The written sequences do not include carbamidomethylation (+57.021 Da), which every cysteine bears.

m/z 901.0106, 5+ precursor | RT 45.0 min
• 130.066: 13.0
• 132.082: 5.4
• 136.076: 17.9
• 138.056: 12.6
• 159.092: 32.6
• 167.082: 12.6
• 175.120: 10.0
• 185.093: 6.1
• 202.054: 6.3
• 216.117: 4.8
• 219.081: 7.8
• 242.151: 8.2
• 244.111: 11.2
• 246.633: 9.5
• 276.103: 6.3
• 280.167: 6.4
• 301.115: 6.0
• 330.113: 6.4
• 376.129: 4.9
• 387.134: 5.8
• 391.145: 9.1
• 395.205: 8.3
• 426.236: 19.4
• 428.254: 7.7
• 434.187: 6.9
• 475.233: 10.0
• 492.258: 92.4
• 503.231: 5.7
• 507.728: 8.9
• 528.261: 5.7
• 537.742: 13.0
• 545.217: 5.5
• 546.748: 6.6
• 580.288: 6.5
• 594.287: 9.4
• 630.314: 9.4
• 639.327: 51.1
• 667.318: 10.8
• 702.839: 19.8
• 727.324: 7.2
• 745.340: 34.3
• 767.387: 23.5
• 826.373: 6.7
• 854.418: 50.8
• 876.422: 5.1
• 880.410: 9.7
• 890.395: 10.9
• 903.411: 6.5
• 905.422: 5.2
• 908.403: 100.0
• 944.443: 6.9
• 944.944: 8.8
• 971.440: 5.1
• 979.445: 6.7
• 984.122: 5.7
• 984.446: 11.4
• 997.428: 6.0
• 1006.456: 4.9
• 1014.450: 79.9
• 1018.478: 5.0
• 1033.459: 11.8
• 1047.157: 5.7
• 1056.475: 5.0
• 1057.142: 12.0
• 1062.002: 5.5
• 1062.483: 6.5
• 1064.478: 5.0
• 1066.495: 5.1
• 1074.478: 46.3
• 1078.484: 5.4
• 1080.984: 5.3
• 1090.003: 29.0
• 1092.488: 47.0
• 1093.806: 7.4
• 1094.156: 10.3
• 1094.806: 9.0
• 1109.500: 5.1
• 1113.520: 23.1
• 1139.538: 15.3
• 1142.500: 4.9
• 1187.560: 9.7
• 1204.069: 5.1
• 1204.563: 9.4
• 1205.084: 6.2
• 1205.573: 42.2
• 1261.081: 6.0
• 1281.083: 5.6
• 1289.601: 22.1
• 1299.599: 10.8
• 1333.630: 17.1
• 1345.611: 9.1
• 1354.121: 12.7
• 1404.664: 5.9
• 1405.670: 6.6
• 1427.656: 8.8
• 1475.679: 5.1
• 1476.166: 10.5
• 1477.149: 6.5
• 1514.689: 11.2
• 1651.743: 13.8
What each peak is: y1 +R at 175.120; y3 +GY at 395.205; y4 +P at 492.258; y4 2+ at 246.633; y5 +F at 639.327; y6 +Q at 767.387; y7 +S at 854.418; y8 +C at 1014.450; y8 2+ at 507.728; y9 +V at 1113.520; y10 +W at 1299.599; y12 +GA at 1427.656; y13 +S at 1514.689; y14 +H at 1651.743; y14 2+ at 826.373; y16 2+ +HV at 944.443; y19 2+ +GSF at 1090.003; y20 2+ +V at 1139.538; y21 2+ +E at 1204.069; y22 2+ +N at 1261.081; y23 2+ +G at 1289.601; y24 2+ +E at 1354.121; b4 at 428.254; b6 +SD at 630.314; b7 +D at 745.340; b8 +Y at 908.403; b9 2+ +P at 503.231; b10 +S at 1092.488; b10 2+ at 546.748; b11 +L at 1205.573; b12 +Q at 1333.630; b12 2+ at 667.318; b13 +A at 1404.664; b13 2+ at 702.839; y4-NH3 at 475.233; y8-NH3 at 997.428; y23-NH3 2+ at 1281.083; y24-NH3 2+ at 1345.611; b7-H2O at 727.324; b8-H2O at 890.395; b10-H2O at 1074.478; b10-H2O 2+ at 537.742; b11-H2O at 1187.560; b11-H2O 2+ at 594.287; a8 at 880.410; internal-PS-H2O at 167.082; internal-PS at 185.093; internal-AM(+15.99) at 219.081; internal-LQ at 242.151; internal-GW at 244.111; internal-AM(+15.99)G at 276.103; internal-EGN at 301.115; internal-CSQ at 376.129; internal-M(+15.99)GW at 391.145; internal-PSLQ at 426.236; Imm-Y at 136.076; Imm-W at 159.092; y16 2+ 13C at 944.944; y21 2+ 13C at 1204.563; b13 13C at 1405.670
Proposed sequence: KGELSDDYPSLQAM(+15.99)GWEGNEVGSFHVHSGAWVCSQFPGYR
Assignment confidence: 98%
Modifications: oxidation on M14 | Calculated monoisotopic mass: 4499.9964 Da | Error: +4.5 ppm | Share of listed intensity explained: 80% | Bond coverage: 28 of 39 | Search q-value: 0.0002 | Protein: Beta-crystallin A4 (CRYBA4, P53673) | Location: 119-158 | Organism: Homo sapiens | Observed mass: 4500.017 Da | Order not shown by the fragments: K1-L4, S5-D6, M14-W16, G22-F24, H25-V26, G29-A30, G38-Y39

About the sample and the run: The sample was obtained from Homo sapiens. The sample: material: lens fiber cells; extract: urea-insoluble fraction; lens region: inner nucleus. Proteolytic enzyme: trypsin. MS2 spectra: HCD, acquired on Q Exactive.